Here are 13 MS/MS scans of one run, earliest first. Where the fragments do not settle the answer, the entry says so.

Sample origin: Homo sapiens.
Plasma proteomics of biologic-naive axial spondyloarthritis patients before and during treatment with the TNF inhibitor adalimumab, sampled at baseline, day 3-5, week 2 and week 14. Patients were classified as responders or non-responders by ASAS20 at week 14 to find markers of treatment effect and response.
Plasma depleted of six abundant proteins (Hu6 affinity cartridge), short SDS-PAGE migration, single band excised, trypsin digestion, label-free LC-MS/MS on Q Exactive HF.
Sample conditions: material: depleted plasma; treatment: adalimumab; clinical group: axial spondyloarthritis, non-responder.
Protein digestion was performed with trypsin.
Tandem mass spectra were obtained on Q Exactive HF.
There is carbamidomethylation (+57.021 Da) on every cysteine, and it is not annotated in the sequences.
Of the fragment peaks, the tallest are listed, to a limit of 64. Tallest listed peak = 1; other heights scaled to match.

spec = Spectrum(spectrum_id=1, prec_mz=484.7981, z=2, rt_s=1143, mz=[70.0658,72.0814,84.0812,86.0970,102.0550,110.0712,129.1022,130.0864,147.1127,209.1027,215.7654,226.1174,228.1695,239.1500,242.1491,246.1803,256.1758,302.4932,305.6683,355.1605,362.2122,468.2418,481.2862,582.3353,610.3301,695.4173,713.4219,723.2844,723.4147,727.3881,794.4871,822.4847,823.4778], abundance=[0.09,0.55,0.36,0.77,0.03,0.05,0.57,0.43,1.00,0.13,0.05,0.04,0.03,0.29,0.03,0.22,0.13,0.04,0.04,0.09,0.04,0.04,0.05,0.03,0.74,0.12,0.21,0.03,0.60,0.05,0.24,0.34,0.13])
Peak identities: y1 +K (147.1127) | y2 +V (246.1803) | y6 (713.4219) | b2 +VR (256.1758) | b4 +PQ (481.2862) | b5 +Q(deam) (610.3301) | b5++ (305.6683) | b6 +L (723.4147) | b6++ (362.2122) | b7 +V (822.4847) | y1-H2O (129.1022) | y1-NH3 (130.0864) | y2-H2O (228.1695) | b2-NH3 (239.1500) | a5 (582.3353) | a6 (695.4173) | a7 (794.4871) | internal PQ (226.1174) | internal PQQ(deam) (355.1605) | internal PQQ(deam)L (468.2418) | Imm-P (70.0658) | Imm-V (72.0814) | Imm-K-NH3 (84.0812) | Imm-L/I (86.0970)
Proposed peptide: VRPQQ(deam)LVK - 0.95; or VRPQ(deam)QLVK - 0.05
Positional isomers that this scan does not fully resolve.
Mods: deamidation on Q5; Chemical formula: C43H77N13O12; Intensity explained: 93%; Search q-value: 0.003; Neutral mass: 967.582 Da

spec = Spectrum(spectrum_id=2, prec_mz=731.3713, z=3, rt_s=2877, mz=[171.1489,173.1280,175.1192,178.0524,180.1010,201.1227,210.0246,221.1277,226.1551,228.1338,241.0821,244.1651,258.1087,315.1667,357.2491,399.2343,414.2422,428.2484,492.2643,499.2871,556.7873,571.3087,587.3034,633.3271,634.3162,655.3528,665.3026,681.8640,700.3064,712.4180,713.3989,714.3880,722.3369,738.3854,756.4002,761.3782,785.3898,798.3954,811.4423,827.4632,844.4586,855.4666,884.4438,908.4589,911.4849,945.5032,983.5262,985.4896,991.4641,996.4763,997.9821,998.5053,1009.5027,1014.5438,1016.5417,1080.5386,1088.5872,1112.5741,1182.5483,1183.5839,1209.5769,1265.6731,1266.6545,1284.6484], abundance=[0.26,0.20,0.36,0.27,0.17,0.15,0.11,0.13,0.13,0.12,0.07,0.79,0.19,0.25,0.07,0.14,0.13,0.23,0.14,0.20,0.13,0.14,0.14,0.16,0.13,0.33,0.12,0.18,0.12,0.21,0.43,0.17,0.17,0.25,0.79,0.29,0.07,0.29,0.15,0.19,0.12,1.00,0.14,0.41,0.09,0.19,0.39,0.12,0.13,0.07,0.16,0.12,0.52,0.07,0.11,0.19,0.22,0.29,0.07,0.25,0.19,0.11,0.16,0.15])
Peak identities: y2 +PK (244.1651) | y3 +L (357.2491) | y5 +M(ox)E (633.3271) | y6 +Q (761.3782) | y7 +F (908.4589) | y8 +T (1009.5027) | y9 +A (1080.5386) | y10 +E (1209.5769) | b6 (655.3528) | b7 +T (756.4002) | b8 +V (855.4666) | b9 +Q (983.5262) | b9++ (492.2643) | b10 +E (1112.5741) | b10++ (556.7873) | b12 +AT (1284.6484) | y2-H2O (226.1551) | y7-CH4SO (844.4586) | y8-CH4SO (945.5032) | y9-CH4SO (1016.5417) | b7-H2O (738.3854) | b12-H2O (1266.6545) | b12-NH3++ (634.3162) | a2 (171.1489) | internal TV-CO (173.1280) | internal TV (201.1227) | internal VQ (228.1338) | internal QE (258.1087)
Proposed peptide: VVNRAN(deam)TVQEATFQM(ox)ELPK - 0.60; or VVN(deam)RANTVQEATFQM(ox)ELPK - 0.35
Positional isomers that this scan does not fully resolve.
Neutral mass: 2191.092 Da

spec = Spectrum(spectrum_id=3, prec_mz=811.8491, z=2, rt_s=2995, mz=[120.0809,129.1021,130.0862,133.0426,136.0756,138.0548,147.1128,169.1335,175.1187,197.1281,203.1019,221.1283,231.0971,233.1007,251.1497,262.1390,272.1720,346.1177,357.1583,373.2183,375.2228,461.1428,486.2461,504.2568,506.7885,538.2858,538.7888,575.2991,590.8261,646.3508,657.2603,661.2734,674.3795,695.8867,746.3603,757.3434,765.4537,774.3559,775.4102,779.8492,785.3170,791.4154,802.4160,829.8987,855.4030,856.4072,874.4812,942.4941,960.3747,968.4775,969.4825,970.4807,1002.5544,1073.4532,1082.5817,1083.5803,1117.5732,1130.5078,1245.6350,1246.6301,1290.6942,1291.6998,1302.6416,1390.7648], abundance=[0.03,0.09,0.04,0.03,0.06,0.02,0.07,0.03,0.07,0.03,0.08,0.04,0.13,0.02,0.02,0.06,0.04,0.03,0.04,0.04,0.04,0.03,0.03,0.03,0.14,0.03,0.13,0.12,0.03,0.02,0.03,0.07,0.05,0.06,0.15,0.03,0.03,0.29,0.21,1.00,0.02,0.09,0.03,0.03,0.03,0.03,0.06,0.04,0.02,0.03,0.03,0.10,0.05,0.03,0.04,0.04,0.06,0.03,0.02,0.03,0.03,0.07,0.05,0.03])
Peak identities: y1 +R (175.1187) | y9++ (538.7888) | y11 +Q(-nh3)D (1302.6416) | b8 (960.3747) | b9 +L (1073.4532) | y6-NH3 (802.4160) | y9-CH4SO++ (506.7885) | a1 (133.0426) | prec-CH4SO++ (779.8492)
Proposed peptide: CCQ(-nh3)DGVTRLPM(ox)MR - 0.25; or CCQ(-nh3)DGVTRLPMM(ox)R - 0.15
Positional isomers that this scan does not fully resolve.
Neutral mass: 1621.684 Da

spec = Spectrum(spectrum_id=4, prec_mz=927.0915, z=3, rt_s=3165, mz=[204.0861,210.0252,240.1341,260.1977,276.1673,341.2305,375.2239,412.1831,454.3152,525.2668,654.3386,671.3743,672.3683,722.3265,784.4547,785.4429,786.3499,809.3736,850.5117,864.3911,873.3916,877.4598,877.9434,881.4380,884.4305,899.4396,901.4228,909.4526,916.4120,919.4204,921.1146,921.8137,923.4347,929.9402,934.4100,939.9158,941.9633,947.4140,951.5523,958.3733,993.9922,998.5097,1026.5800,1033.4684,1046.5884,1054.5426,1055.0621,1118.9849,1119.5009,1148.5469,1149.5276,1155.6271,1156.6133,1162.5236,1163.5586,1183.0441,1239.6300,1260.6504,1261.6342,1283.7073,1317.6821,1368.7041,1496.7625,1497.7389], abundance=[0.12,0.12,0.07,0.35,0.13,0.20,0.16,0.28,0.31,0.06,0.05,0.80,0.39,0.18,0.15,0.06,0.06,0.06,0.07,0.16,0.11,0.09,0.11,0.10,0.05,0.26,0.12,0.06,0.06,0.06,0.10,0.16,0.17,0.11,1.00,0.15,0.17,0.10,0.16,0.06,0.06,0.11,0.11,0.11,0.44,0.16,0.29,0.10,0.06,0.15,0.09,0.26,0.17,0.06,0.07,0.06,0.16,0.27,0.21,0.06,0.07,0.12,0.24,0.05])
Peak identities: y2 +TR (276.1673) | y6 (722.3265) | y8 +PD (934.4100) | y9 +V (1033.4684) | y20++ (1119.5009) | b7 (786.3499) | b8 +I (899.4396) | b17++ (923.4347) | y8-H2O (916.4120) | b5-NH3 (525.2668) | b8-H2O (881.4380)
Proposed peptide: EGVQKEDIPPADLSDQVPDTESETR with an aluminium ion in place of three protons (+23.958 Da) (unlocalised) - 0.40
Neutral mass: 2778.253 Da

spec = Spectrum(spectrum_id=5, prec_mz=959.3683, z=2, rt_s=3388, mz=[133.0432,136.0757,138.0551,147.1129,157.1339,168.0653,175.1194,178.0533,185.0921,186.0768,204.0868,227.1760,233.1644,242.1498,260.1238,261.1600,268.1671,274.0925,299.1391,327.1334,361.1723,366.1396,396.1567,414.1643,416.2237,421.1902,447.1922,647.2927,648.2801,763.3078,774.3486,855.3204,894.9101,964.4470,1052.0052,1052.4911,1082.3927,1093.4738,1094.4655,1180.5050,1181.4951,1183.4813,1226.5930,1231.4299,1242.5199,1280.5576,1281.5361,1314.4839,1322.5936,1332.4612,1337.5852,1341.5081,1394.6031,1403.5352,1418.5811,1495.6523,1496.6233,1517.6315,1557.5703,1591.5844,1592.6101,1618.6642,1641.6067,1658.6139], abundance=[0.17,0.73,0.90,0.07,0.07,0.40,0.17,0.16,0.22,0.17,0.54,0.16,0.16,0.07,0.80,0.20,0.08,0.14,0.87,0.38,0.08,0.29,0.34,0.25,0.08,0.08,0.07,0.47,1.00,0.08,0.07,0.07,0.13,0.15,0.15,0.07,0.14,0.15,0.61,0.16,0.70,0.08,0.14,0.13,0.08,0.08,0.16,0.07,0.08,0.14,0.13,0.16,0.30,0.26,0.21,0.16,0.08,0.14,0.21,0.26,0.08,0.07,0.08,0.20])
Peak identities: y3 +PSG (260.1238) | y4 +T (361.1723) | y7 +HFE (774.3486) | y11 (1341.5081) | y13 +SY (1591.5844) | b2 +YY (327.1334) | b3 +S (414.1643) | b11 (1557.5703) | b12 +T (1658.6139) | b3-H2O (396.1567) | a2 (299.1391) | Imm-C(cam) (133.0432) | Imm-Y (136.0757)
Proposed peptide: YYSYYCDEHFETPSG - 0.85
Mods: only the fixed ones; Chemical formula: C87H108N18O30S; Intensity explained: 30%; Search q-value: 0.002; Neutral mass: 1916.722 Da

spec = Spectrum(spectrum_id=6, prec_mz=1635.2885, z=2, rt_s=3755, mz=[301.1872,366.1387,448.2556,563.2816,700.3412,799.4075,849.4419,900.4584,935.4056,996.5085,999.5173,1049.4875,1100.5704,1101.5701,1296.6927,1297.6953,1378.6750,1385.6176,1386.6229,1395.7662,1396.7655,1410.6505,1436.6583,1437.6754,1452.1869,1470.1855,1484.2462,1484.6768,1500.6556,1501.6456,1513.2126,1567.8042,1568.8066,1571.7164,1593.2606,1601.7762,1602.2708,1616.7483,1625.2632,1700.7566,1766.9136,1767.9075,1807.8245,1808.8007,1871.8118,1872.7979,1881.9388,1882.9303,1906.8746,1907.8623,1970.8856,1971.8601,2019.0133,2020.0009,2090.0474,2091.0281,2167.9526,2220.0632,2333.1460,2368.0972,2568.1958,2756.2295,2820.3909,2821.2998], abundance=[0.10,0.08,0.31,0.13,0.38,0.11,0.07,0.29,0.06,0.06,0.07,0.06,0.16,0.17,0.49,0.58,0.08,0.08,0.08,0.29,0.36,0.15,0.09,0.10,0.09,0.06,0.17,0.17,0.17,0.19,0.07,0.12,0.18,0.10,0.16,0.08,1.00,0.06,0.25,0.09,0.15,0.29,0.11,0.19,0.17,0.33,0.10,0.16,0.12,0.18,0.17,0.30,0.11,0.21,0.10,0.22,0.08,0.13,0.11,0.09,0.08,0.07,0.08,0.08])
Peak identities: y3 +PGK (301.1872) | y4 +F (448.2556) | y5 +D (563.2816) | y6 +H (700.3412) | y7 +V (799.4075) | y8 +T (900.4584) | y9 +V (999.5173) | y10 +T (1100.5704) | y12 +PV (1296.6927) | y13 +V (1395.7662) | y15 +GD (1567.8042) | y17 +AQ(deam) (1767.9075) | y18 +D (1882.9303) | y19 +H (2020.0009) | y20 +A (2091.0281) | y21 +E (2220.0632) | y22 +L (2333.1460) | y28++ (1513.2126) | b8 (935.4056) | b12 (1385.6176) | b13 +D (1500.6556) | b14 +A (1571.7164) | b15 +Q(deam) (1700.7566) | b17 +GD (1872.7979) | b18 +V (1971.8601) | b20 +PV (2167.9526) | b22 +TV (2368.0972) | b24 +TV (2568.1958) | b26++ +HD (1410.6505) | b13-CH4SO (1436.6583) | b18-CH4SO (1907.8623) | prec-CH4SO++ (1602.2708) | prec-H2O++ (1625.2632) | y10 13C (1101.5701) | y12 13C (1297.6953) | b12 13C (1386.6229) | y13 13C (1396.7655) | y15 13C (1568.8066)
Proposed peptide: LESEETM(ox)VLEAHDAQ(deam)GDVPVTVTVHDFPGK picked at isotope +2 - 0.90
Mods: oxidation on M7 and deamidation on Q15; Chemical formula: C141H219N35O52S; Intensity explained: 74%; Neutral mass: 3268.562 Da (M+2 peak)

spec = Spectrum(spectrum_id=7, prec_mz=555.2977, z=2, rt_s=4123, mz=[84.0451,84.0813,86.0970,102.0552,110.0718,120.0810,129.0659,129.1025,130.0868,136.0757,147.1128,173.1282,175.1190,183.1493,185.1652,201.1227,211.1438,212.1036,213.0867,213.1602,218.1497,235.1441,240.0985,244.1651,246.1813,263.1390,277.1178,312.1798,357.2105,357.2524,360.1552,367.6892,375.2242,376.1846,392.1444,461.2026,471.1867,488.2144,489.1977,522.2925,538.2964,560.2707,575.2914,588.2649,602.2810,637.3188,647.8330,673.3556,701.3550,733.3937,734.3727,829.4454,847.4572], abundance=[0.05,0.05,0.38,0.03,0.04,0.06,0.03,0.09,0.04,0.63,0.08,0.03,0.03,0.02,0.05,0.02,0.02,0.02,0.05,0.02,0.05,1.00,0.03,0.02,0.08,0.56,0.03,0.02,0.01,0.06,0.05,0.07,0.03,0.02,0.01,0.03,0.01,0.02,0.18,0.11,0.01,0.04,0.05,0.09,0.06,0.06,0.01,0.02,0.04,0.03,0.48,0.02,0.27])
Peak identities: y1 +K (147.1128) | y2 +V (246.1813) | y3 +E (375.2242) | y4 +F (522.2925) | y5 +N(deam) (637.3188) | y6 +P (734.3727) | y6++ (367.6892) | y7 +L (847.4572) | b2 +YV (263.1390) | y1-H2O (129.1025) | y1-NH3 (130.0868) | y3-H2O (357.2105) | y7-H2O (829.4454) | a2 (235.1441) | internal LP-CO (183.1493) | internal VL-CO (185.1652) | internal LP (211.1438) | internal PN(deam) (213.0867) | internal VL (213.1602) | internal FE (277.1178) | internal PN(deam)F (360.1552) | internal FEV (376.1846) | internal N(deam)FE (392.1444) | internal PN(deam)FE (489.1977) | internal PN(deam)FEV (588.2649) | Imm-E-H2O (84.0451) | Imm-K-NH3 (84.0813) | Imm-L/I (86.0970) | Imm-E (102.0552) | Imm-F (120.0810) | Imm-Y (136.0757)
Proposed peptide: YVLPN(deam)FEVK - 0.99
Mods: deamidation on N5; Chemical formula: C54H80N10O15; Intensity explained: 88%; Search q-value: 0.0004; Neutral mass: 1108.581 Da

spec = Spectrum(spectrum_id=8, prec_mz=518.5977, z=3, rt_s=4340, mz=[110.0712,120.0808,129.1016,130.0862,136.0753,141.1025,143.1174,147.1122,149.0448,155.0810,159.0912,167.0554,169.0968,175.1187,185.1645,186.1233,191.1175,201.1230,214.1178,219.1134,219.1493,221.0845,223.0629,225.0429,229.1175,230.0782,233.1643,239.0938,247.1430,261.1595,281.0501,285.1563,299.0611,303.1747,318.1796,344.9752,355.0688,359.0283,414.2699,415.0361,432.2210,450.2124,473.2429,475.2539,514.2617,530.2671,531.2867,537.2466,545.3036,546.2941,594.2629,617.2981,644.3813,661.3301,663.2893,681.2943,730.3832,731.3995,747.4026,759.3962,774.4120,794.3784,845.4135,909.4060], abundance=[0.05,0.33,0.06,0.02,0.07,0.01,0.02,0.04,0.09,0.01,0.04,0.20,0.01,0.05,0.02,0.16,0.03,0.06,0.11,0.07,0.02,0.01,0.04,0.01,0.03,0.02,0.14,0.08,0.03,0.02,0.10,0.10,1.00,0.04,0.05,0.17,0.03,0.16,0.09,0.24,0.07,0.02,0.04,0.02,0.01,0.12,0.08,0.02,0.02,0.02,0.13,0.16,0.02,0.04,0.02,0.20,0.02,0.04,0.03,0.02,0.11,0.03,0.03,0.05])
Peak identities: y1 +R (175.1187) | y3 +AG (303.1747) | y4 +M(ox) (450.2124) | y5 +S (537.2466) | y6 +G (594.2629) | y7 +S (681.2943) | y8 +I (794.3784) | y9 +D (909.4060) | b2 +NV (214.1178) | b3 +A (285.1563) | b4 +F (432.2210) | b5 +V (531.2867) | b6 +I (644.3813) | b7 +D (759.3962) | y5-CH4SO (473.2429) | y6-CH4SO (530.2671) | y7-CH4SO (617.2981) | y7-H2O (663.2893) | y8-CH4SO (730.3832) | y13-H2O++ (661.3301) | b5-NH3 (514.2617) | a2 (186.1233) | internal VAF (318.1796) | internal FVID (475.2539) | Imm-F (120.0808)
Proposed peptide: NVAFVIDISGSM(ox)AGR picked at isotope +1 - 0.99
Mods: oxidation on M12; Chemical formula: C66H109N19O22S; Intensity explained: 37%; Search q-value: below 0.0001; Neutral mass: 1552.771 Da (M+1 peak)

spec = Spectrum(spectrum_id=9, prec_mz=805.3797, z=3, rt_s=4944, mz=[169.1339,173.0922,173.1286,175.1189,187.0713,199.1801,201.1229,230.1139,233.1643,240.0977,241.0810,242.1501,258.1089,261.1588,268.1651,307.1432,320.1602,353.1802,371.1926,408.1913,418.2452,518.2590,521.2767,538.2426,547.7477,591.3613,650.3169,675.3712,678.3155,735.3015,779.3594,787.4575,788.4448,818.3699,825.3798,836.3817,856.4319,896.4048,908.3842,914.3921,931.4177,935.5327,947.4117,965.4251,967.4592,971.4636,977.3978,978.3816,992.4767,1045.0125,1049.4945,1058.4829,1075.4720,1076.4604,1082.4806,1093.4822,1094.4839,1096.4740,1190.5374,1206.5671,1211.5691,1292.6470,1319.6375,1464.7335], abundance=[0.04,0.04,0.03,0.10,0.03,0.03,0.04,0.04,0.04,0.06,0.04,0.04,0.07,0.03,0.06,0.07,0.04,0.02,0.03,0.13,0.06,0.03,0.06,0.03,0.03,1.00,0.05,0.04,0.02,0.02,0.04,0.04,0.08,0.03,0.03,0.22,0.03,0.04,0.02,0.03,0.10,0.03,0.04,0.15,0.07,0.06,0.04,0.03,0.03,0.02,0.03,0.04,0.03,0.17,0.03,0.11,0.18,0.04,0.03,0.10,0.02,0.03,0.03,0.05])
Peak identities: y2 +CK (307.1432) | y3 +T (408.1913) | y4 +I (521.2767) | y5 +E (650.3169) | y6 +E (779.3594) | y7 +G (836.3817) | y8 +E (965.4251) | y9 +Q (1093.4822) | y10 +I (1206.5671) | b8 (931.4177) | b9 +Y (1094.4839) | y7-H2O (818.3699) | y8-H2O (947.4117) | y9-H2O (1075.4720) | y9-H2O++ (538.2426) | b3-H2O (268.1651) | b8-NH3 (914.3921) | b10-NH3 (1190.5374) | internal IQE-H2O (353.1802) | internal IQE (371.1926)
Proposed peptide: VSVLCQ(deam)ENYLIQEGEEITCK picked at isotope +1 - 0.90
Mods: deamidation on Q6; Chemical formula: C102H165N25O38S2; Intensity explained: 35%; Neutral mass: 2413.117 Da (M+1 peak)

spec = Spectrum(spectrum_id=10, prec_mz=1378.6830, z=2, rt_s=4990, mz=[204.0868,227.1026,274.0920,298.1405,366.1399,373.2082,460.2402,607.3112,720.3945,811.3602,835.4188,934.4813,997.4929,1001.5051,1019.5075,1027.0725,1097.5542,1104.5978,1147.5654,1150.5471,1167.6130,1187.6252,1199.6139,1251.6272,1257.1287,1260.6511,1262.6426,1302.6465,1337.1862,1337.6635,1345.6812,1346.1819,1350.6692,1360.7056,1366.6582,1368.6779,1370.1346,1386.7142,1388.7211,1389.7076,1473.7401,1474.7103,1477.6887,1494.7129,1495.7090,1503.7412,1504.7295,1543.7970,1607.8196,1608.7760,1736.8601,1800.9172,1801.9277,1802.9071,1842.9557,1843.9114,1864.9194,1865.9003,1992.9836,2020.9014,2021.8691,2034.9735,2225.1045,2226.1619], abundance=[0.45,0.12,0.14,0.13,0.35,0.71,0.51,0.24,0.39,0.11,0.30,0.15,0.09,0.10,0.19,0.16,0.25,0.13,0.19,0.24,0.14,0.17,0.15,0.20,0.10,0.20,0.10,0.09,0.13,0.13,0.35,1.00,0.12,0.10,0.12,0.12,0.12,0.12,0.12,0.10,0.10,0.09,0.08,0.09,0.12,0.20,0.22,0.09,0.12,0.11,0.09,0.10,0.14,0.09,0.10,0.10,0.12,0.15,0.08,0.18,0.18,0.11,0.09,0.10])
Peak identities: y3 +PEK (373.2082) | y4 +S (460.2402) | y5 +F (607.3112) | y6 +L (720.3945) | y7 +D (835.4188) | y8 +V (934.4813) | y10 +GL (1104.5978) | y11 +M(ox) (1251.6272) | y12 +D (1366.6582) | y13 +Q (1494.7129) | y14 +L (1607.8196) | y16 +EQ (1864.9194) | y17 +K (1992.9836) | b9 (1019.5075) | b10 +Q (1147.5654) | b11 +L (1260.6511) | b12 +Q (1388.7211) | b13 +D (1503.7412) | b18 (2034.9735) | y13-NH3 (1477.6887) | y14-CH4SO (1543.7970) | y16-CH4SO (1800.9172) | b9-H2O (1001.5051) | a12 (1360.7056) | prec-CH4SO++ (1345.6812) | prec-H2O++ (1368.6779) | prec-CH4SO++ 13C (1346.1819) | y13 13C (1495.7090) | y16-CH4SO 13C (1801.9277)
Proposed peptide: IEDGFSLKEQLQDM(ox)GLVDLFSPEK picked at isotope +2 - 0.60; or IEDGFSLKEQLQ(deam)DM(ox)GLVDLFSPEK picked at isotope +1 - 0.40
The extra dalton could be deamidation or an isotope peak.
Neutral mass: 2755.351 Da (M+2 peak)

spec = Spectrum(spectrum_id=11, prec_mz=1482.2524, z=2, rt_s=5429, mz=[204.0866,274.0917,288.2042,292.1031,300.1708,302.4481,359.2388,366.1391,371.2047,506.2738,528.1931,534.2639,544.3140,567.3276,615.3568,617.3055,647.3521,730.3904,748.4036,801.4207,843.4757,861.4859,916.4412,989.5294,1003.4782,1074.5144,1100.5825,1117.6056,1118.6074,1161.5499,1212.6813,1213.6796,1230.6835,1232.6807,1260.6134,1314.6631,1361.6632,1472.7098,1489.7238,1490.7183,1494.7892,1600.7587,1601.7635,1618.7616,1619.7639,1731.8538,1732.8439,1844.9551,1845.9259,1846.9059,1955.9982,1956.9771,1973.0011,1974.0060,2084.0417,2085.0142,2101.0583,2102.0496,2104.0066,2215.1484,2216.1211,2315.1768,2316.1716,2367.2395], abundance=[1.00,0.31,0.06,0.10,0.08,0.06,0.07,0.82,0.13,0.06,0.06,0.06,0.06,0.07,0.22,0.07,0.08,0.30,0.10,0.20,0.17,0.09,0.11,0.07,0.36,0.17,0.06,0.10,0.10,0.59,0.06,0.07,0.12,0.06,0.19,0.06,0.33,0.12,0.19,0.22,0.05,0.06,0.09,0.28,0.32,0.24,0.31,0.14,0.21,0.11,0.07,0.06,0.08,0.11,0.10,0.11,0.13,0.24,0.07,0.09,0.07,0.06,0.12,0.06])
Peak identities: y2 +LR (288.2042) | y3 +A (359.2388) | y5 +QQ (615.3568) | y6 +D (730.3904) | y7 +A (801.4207) | y8 +D (916.4412) | y9 +S (1003.4782) | y10 +A (1074.5144) | y11 +S (1161.5499) | y12 +V (1260.6134) | y13 +T (1361.6632) | y14 +Q(deam) (1490.7183) | y15 +E (1619.7639) | y16 +L (1732.8439) | y17 +L (1845.9259) | y18 +Q (1974.0060) | y19 +Q (2102.0496) | y20 +I (2215.1484) | y21 +T (2316.1716) | b2 +LW (300.1708) | b3 +A (371.2047) | b4 +Y (534.2639) | b5 +L (647.3521) | b6 +T (748.4036) | b7 +I (861.4859) | b8 +Q (989.5294) | b9 +Q (1117.6056) | b10 +L (1230.6835) | y14-H2O (1472.7098) | y15-H2O (1601.7635) | y18-H2O (1955.9982) | y18-NH3 (1956.9771) | y19-H2O (2084.0417) | y19-NH3 (2085.0142) | b7-H2O (843.4757) | b9-NH3 (1100.5825) | b10-H2O (1212.6813) | b10-NH3 (1213.6796) | b20-NH3 (2216.1211) | a4 (506.2738) | b9 13C (1118.6074)
Proposed peptide: LWAYLTIQQLLEQ(deam)TVSASDADQQALR picked at isotope +1 - 0.90
Mods: deamidation on Q13; Chemical formula: C131H208N34O44; Intensity explained: 60%; Neutral mass: 2962.490 Da (M+1 peak)

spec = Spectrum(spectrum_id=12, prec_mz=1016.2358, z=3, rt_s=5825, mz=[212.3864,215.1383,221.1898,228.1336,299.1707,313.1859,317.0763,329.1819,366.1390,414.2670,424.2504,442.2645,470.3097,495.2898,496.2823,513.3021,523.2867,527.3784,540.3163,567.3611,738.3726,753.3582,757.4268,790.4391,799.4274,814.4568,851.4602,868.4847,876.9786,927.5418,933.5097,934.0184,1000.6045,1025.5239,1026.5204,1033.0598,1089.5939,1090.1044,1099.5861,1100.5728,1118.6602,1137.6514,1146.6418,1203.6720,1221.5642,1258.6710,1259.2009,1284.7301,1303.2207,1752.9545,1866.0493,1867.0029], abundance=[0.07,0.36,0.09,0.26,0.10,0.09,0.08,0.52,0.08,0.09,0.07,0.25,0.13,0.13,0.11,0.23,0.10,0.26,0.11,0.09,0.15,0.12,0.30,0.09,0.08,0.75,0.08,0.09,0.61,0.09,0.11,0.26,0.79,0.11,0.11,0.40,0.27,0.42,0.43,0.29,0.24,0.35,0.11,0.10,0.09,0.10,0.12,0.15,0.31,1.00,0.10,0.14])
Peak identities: y9 (1000.6045) | y10 +H (1137.6514) | y11 +F (1284.7301) | y15 (1752.9545) | y15++ (876.9786) | y16 +L (1866.0493) | y16++ (933.5097) | y19++ +LAQ(deam) (1090.1044) | y20++ +L (1146.6418) | y21++ +N (1203.6720) | y23++ +AQ (1303.2207) | b2 +TL (215.1383) | b3 +N (329.1819) | b4 +L (442.2645) | b5 +A (513.3021) | b8 +QNL (868.4847) | b4-H2O (424.2504) | b5-H2O (495.2898) | b5-NH3 (496.2823) | b7-NH3 (738.3726) | b8-NH3 (851.4602) | internal LN (228.1336) | internal NLA (299.1707) | internal LAQ (313.1859) | internal PEELFH (753.3582)
Proposed peptide: TLNLAQNLLAQ(deam)LPEELFHPLTSLQTLK - 0.55; or TLNLAQNLLAQLPEELFHPLTSLQTLK picked at isotope +1 - 0.10
The extra dalton could be deamidation or an isotope peak.
Neutral mass: 3045.686 Da

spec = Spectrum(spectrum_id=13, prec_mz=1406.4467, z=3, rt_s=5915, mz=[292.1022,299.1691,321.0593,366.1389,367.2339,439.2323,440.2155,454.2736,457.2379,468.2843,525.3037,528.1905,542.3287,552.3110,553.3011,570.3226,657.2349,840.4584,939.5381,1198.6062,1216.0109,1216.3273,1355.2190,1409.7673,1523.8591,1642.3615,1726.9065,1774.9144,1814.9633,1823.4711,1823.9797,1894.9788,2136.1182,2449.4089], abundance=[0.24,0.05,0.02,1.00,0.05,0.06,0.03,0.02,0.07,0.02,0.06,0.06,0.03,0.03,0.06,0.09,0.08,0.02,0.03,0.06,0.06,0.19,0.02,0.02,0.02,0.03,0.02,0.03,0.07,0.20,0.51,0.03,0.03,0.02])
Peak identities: y4 (454.2736) | y7 +SWL (840.4584) | y8 +V (939.5381) | y12 (1409.7673) | y16 (1894.9788) | y33++ (1823.9797) | b3 +NAL (299.1691) | b5 +TG (457.2379) | b6 +L (570.3226) | y33-H2O++ (1814.9633) | b5-H2O (439.2323) | b5-NH3 (440.2155) | b6-H2O (552.3110) | b6-NH3 (553.3011) | a6 (542.3287)
Proposed peptide: NALTGLPPGLFQASATLDTLVLKEN(deam)QLEVLEVSWLHGLK picked at isotope +1 - 0.60; or NALTGLPPGLFQASATLDTLVLKENQ(deam)LEVLEVSWLHGLK picked at isotope +1 - 0.15; or NALTGLPPGLFQASATLDTLVLKENQLEVLEVSWLHGLK picked at isotope +2 - 0.10
The extra dalton could be deamidation or an isotope peak.
Neutral mass: 4216.318 Da (M+1 peak)